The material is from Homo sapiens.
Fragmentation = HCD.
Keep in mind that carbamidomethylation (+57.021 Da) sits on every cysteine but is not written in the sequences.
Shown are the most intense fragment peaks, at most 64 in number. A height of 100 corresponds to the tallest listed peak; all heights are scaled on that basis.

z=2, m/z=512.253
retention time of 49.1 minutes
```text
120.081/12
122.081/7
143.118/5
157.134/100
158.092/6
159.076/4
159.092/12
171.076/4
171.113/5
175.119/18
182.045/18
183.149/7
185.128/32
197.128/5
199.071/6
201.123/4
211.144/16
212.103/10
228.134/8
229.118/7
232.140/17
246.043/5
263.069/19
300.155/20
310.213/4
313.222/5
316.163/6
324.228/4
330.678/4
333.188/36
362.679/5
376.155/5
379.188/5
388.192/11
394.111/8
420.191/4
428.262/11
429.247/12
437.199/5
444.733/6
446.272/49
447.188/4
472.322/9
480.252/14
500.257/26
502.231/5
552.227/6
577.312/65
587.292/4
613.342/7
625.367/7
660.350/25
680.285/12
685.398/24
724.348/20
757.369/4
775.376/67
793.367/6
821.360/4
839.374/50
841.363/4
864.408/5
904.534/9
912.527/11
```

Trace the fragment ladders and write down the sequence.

Precursor: m/z 512.253; charge: 2+; neutral mass: 1022.491 Da.

y-ion series, C-terminus onward, starting at 19.018 (water plus a proton):
y1 175.119: +156.101 = R
y2 232.140: +57.021 = G
y3 333.188: +101.048 = T
y4 446.272: +113.084 = L/I
y5 577.312: +131.040 = M
y6 724.348: +147.036 = M(+15.99)
y7 839.374: +115.026 = D
Taking the last y ion from MH+ leaves 184.12 = a gap that fits A + L/I (order open)

Reading from the N-terminal end, the b series starts at a proton (1.007):
b2 185.128: +184.121 = a gap that fits A + L/I (order open)
b3 300.155: +115.027 = D
b4 447.188: +147.033 = M(+15.99)

Reading, N- to C-terminus: <gap 184.121>DM(ox)MLTGR (unresolved stretches are given as masses). Mass does not tell L from I, so L stands for either.

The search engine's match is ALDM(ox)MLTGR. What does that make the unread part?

Gap 184.121 -> AL (184.121)
The whole peptide comes to 1022.489 Da, against 1022.491 measured.

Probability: 98%
Fragment matches: 157.134 a(2), 158.092 y(1)-NH3, 159.076 int(TG), 175.119 y(1), 185.128 b(2), 201.123 int(LD-CO), 229.118 int(LD), 232.140 y(2), 263.069 int(DM(ox)), 300.155 b(3), 316.163 y(3)-NH3, 330.678 y(6)-CH4SO²⁺, 333.188 y(3), 362.679 y(6)²⁺, 376.155 int(LDM(ox)), 388.192 y(7)-CH4SO²⁺, 394.111 int(DM(ox)M), 420.191 y(7)²⁺, 428.262 y(4)-H2O, 429.247 y(4)-NH3, 446.272 y(4), 447.188 b(4), 480.252 precursor-CH4SO²⁺, 577.312 y(5), 660.350 y(6)-CH4SO, 724.348 y(6), 775.376 y(7)-CH4SO, 821.360 y(7)-H2O, 839.374 y(7)